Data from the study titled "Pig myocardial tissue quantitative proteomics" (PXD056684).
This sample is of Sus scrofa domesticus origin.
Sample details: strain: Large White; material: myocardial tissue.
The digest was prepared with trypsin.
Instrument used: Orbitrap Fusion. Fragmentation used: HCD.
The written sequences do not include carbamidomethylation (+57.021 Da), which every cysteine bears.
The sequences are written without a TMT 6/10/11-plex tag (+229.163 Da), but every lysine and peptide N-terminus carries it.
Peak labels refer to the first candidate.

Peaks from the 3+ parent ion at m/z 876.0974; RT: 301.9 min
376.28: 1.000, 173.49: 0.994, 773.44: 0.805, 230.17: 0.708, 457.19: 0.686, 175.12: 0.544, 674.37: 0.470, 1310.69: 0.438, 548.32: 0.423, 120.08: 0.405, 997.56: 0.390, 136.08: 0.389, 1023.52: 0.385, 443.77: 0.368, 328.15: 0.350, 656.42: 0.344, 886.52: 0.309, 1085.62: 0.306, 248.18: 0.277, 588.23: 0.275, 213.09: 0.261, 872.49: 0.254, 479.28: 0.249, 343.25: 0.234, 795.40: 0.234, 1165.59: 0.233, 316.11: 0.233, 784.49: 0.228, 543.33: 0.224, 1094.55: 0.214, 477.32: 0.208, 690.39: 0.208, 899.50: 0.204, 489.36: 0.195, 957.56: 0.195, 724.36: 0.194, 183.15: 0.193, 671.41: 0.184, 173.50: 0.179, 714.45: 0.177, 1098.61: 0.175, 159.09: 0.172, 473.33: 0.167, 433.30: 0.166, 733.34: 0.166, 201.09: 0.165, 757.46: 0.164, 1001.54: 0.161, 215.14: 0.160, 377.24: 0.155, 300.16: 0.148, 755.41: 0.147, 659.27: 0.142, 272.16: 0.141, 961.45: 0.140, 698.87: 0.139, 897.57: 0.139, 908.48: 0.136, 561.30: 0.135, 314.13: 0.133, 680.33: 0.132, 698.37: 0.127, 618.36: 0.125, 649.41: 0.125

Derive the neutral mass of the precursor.
From (m/z − 1.00728) × 3 we get 2625.270 Da.

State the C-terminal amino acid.
Arginine, i.e. R.

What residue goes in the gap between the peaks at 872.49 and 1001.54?
That is a gap of 129.05, so it matches glutamate (E) (residue mass 129.04).

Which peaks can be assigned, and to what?
- 175.12: y1 +R
- 561.30: y5
- 724.36: y6 +Y
- 795.40: y7 +A
- 908.48: y8 +L
- 343.25: b1 +L
- 543.33: b3 +EA
- 656.42: b4 +I
- 757.46: b5 +T
- 872.49: b6 +D
- 1001.54: b7 +E
- 136.08: Y immonium
- 230.17: cleaved tag

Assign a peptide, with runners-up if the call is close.
LEAITDEENDMLDLAYGLTDR, high, 99%

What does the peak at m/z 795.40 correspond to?
Assignment for m/z 795.40: y7, i.e. the last 7 residues (AYGLTDR), charge 1+.

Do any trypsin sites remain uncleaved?
No missed cleavages.